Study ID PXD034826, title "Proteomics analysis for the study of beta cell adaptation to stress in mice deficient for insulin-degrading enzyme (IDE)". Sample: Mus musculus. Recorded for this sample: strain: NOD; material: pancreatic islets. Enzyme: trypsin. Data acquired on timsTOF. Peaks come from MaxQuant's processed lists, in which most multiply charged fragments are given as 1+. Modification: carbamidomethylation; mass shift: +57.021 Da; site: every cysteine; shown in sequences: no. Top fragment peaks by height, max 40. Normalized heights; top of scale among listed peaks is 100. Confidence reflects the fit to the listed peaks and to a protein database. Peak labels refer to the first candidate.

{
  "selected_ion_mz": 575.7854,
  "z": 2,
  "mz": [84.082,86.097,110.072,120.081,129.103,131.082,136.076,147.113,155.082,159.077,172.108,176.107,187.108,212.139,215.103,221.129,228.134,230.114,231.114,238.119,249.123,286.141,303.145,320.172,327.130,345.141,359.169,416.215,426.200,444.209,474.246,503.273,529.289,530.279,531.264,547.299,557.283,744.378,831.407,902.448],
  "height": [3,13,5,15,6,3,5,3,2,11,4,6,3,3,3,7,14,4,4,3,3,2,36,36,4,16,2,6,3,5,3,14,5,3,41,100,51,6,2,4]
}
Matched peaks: 147.113 (y1) | 744.378 (y6) | 831.407 (y7) | 902.448 (y8) | 249.123 (b2) | 129.103 (y1-H2O) | 231.114 (b2-H2O) | 221.129 (a2) | 84.082 (immonium K-NH3) | 86.097 (immonium L/I) | 120.081 (immonium F)
Peptide: FTASPLEEEK (90%)
Modifications: none
Error: +0.8 ppm
Matched intensity: 14%
Backbone bonds with an ion: 4 of 9
Source protein: Biliverdin reductase A (Blvra, Q9CY64)
Residues: 151-160